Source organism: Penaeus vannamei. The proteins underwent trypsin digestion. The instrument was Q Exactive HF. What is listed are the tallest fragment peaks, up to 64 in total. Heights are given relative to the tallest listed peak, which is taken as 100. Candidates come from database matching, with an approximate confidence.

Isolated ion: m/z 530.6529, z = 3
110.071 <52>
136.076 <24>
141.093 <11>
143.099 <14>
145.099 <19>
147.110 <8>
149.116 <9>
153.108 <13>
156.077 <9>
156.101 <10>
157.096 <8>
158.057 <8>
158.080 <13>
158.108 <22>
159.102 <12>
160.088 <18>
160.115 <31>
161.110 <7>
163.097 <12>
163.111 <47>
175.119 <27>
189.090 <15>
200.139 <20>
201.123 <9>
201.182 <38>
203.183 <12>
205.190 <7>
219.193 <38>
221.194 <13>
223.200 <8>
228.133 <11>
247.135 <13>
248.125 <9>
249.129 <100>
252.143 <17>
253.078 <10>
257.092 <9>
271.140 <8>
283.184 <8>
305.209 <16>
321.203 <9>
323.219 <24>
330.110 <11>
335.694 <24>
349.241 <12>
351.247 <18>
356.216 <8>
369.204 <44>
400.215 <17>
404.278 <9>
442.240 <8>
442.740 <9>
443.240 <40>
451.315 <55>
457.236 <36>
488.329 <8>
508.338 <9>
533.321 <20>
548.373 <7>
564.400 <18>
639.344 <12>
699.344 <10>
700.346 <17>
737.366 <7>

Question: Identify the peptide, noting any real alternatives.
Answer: (+304.21)-VEHENIIK(+304.21) (99%)

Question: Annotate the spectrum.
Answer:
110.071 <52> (Imm-H)
136.076 <24> (?)
141.093 <11> (?)
143.099 <14> (?)
145.099 <19> (?)
147.110 <8> (?)
149.116 <9> (?)
153.108 <13> (?)
156.077 <9> (?)
156.101 <10> (?)
157.096 <8> (?)
158.057 <8> (?)
158.080 <13> (?)
158.108 <22> (?)
159.102 <12> (?)
160.088 <18> (?)
160.115 <31> (?)
161.110 <7> (?)
163.097 <12> (?)
163.111 <47> (?)
175.119 <27> (?)
189.090 <15> (?)
200.139 <20> (?)
201.123 <9> (?)
201.182 <38> (?)
203.183 <12> (?)
205.190 <7> (?)
219.193 <38> (?)
221.194 <13> (?)
223.200 <8> (?)
228.133 <11> (?)
247.135 <13> (?)
248.125 <9> (?)
249.129 <100> (?)
252.143 <17> (?)
253.078 <10> (?)
257.092 <9> (?)
271.140 <8> (?)
283.184 <8> (?)
305.209 <16> (whole tag)
321.203 <9> (?)
323.219 <24> (?)
330.110 <11> (?)
335.694 <24> (b3^2)
349.241 <12> (?)
351.247 <18> (?)
356.216 <8> (?)
369.204 <44> (?)
400.215 <17> (b4^2)
404.278 <9> (b1)
442.240 <8> (?)
442.740 <9> (?)
443.240 <40> (?)
451.315 <55> (y1)
457.236 <36> (b5^2)
488.329 <8> (?)
508.338 <9> (?)
533.321 <20> (b2)
548.373 <7> (?)
564.400 <18> (y2)
639.344 <12> (?)
699.344 <10> (?)
700.346 <17> (?)
737.366 <7> (?)

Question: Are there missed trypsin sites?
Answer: No missed cleavages.

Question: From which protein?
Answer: Mitogen-activated protein kinase kinase kinase 7 (TAK1, A0A1B1HY33), residues 69 to 76.